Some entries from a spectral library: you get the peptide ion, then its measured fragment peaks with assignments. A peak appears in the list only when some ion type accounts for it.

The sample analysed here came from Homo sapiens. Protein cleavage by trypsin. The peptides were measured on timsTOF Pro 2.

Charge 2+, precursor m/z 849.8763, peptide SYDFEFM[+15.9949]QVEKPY
366.13 : 49.3 [b3]
407.23 : 85.4 [y3]
513.19 : 30.3 [b4]
624.22 : 23.4 [b5-H2O]
635.34 : 46.5 [y5]
642.24 : 35.6 [b5]
746.36 : 41.5 [y6-NH3]
789.31 : 36.7 [b6]
936.34 : 89.3 [b7]
1046.39 : 24.2 [b8-H2O]
1057.51 : 25.8 [y8]
1163.47 : 45.4 [b9]
1186.53 : 41.1 [y9]
1333.60 : 100.0 [y10]
Estimated probability: 0.90